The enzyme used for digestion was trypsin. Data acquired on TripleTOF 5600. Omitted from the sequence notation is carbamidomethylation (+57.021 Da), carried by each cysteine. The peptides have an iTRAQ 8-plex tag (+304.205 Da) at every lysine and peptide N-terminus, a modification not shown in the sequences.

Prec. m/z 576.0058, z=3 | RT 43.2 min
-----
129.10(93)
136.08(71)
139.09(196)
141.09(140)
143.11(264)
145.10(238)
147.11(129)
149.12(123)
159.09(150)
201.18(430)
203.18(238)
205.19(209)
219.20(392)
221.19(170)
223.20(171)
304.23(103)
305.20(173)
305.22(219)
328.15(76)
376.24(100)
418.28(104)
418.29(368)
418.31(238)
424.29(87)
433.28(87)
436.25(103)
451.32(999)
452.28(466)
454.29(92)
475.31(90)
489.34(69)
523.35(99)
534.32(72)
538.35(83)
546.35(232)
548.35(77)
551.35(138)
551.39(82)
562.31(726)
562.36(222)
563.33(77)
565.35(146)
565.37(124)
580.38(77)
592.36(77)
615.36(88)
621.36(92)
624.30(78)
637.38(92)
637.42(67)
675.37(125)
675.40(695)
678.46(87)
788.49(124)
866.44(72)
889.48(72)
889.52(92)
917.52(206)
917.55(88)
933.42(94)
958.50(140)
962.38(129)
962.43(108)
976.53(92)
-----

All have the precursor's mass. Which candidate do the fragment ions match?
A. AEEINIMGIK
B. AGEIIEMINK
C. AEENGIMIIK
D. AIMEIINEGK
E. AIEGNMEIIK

The peptide is AGEIIEMINK (B). For the b and y ions, the match counts are 2 for A, 8 for B, 1 for C, 3 for D and 3 for E.

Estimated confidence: 99%
Peak identities: 305.22 [cleaved tag], 433.28 [b_2+], 451.32 [y_1+], 534.32 [a_3+], 562.31 [b_3+], 565.37 [y_2+], 675.40 [b_4+], 678.46 [y_3+], 788.49 [b_5+], 917.52 [b_6+]